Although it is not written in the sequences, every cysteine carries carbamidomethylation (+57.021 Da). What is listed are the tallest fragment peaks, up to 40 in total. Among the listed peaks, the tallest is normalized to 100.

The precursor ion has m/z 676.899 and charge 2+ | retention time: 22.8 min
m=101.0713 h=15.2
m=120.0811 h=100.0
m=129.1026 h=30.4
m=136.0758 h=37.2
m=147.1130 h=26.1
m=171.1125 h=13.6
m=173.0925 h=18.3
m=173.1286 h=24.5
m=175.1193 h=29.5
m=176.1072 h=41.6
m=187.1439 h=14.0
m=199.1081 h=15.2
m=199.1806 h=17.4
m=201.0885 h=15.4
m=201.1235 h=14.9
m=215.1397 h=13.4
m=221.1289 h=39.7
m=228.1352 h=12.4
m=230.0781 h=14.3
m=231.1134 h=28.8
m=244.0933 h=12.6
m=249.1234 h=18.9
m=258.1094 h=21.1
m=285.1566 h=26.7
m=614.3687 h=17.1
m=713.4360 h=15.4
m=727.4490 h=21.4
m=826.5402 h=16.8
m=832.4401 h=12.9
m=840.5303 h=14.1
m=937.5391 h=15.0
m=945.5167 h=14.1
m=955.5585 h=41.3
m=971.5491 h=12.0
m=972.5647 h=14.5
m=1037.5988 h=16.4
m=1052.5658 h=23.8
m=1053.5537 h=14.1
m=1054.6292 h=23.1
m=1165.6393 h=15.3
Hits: {"LGNIDLLQLTPR": 0.99}
Elemental formula: C60H105N17O18
Theoretical neutral mass: 1351.7823 Da
Bond coverage: 7 of 11
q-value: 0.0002
Measured neutral mass: 1351.783 Da
Order not fixed by the main ion series: L1-G2, Q8-P11
Peak labels: 101.0713 imm Q, 171.1125 b2, 175.1193 y1, 285.1566 b3, 614.3687 y5, 727.4490 y6, 840.5303 y7, 937.5391 y8-H2O, 955.5585 y8

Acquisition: Sample organism: Vibrio cholerae O1 biovar El Tor str. N16961. Sample conditions: strain: N16961; material: membrane fraction; fraction: gel band 10. The protease used was trypsin. The measurements were made on Orbitrap Fusion Lumos.